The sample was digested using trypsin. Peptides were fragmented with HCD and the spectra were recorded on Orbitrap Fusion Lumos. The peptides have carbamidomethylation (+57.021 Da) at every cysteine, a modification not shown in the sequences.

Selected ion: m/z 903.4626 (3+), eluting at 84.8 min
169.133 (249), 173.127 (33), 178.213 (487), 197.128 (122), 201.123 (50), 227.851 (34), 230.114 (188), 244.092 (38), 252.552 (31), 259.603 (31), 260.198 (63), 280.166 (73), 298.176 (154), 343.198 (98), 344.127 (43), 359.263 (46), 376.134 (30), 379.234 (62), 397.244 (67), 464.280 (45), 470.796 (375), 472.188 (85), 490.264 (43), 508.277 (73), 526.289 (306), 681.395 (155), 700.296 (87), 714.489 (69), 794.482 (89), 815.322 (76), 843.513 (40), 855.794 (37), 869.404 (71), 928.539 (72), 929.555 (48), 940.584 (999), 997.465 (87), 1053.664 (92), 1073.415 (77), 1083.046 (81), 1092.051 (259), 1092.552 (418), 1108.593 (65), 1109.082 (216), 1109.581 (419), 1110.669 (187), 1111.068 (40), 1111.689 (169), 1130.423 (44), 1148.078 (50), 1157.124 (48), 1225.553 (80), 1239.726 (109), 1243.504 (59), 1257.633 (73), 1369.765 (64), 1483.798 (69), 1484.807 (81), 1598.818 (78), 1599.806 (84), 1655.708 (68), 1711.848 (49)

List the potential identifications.
PVTVEPMDQLDDEEGLPEK(gg)LVIK
P(correct): 99%

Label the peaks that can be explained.
a2 = 169.133 | internal VT-CO = 173.127 | b2 = 197.128 | internal VT = 201.123 | internal DQ = 244.092 | y2 = 260.198 | b3-H2O = 280.166 | b3 = 298.176 | internal PMD = 344.127 | y3 = 359.263 | b4-H2O = 379.234 | b4 = 397.244 | y7++ = 470.796 | internal PMDQ = 472.188 | b5-H2O = 508.277 | b5 = 526.289 | internal PEK(gg)LV = 681.395 | internal PMDQLD = 700.296 | y5 = 714.489 | b8 = 869.404 | y7 = 940.584 | b9 = 997.465 | y8 = 1053.664 | y18-H2O++ = 1083.046 | y18++ = 1092.051 | b10-H2O = 1092.552 | y9 = 1110.669 | y10 = 1239.726 | y12 = 1483.798 | y12 isotope = 1484.807 | y13 = 1598.818 | b15 = 1655.708

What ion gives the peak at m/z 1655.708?
m/z 1655.708 is labelled b15, which refers to the first 15 residues (PVTVEPMDQLDDEEG), charge 1+.